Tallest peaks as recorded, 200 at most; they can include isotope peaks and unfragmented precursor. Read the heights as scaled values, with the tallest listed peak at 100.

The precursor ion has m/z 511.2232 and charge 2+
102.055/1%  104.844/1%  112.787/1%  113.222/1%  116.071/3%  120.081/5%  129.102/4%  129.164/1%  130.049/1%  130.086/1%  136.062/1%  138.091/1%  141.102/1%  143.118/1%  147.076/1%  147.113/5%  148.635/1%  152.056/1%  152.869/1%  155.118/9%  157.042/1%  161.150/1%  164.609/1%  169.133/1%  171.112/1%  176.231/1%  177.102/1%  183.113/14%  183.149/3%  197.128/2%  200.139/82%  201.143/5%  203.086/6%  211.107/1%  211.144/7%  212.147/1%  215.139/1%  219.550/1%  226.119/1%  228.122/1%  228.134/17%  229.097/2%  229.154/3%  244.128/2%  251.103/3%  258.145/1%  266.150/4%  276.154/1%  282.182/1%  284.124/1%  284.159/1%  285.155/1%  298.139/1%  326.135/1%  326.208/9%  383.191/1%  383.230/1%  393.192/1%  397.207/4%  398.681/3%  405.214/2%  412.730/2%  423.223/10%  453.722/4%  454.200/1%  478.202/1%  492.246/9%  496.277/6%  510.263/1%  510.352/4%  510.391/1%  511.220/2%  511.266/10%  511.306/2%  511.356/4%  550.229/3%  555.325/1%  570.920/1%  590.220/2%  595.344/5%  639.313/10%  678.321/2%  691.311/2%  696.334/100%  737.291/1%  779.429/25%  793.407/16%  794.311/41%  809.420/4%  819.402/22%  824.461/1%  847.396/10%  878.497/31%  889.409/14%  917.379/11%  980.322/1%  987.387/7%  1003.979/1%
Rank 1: NLGFS[Phospho]FEK (very strong)
Modifications: phosphorylation on S5 | Calculated monoisotopic mass: 1020.4318 Da | Mass error: +0.1 ppm | Matched intensity: 52% | Bonds covered: 7 of 7 | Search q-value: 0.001 | Protein: Uncharacterized protein (A0A913WQS2) | Position in protein: 127-134 | Taxon: Exaiptasia diaphana | Neutral mass: 1020.432 Da | Order not shown by the fragments: none
Interpreted peaks:
102.055  imm. E
120.081  imm. F
129.102  y1-18
130.086  y1-17
143.118  internal-LG-28
147.113  y1
171.112  internal-LG
200.139  a2
201.143  a2+i
211.107  b2-17
228.134  b2
258.145  y2-18
276.154  y2
285.155  b3
405.214  y3-18
423.223  y3
454.200  y7(2+)
492.246  y4-98
511.220  precursor(2+)
590.220  y4
639.313  y5-98
696.334  y6-98
737.291  y5
794.311  y6
809.420  y7-98

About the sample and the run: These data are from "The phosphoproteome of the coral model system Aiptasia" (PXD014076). The sample comes from Exaiptasia diaphana. Recorded for this sample: material: whole anemones; extract: TiO2 phosphopeptide enrichment after high pH fractionation. Cleavage enzyme: trypsin. The peak lists were processed by MaxQuant, which moves fragments of known charge to their 1+ m/z.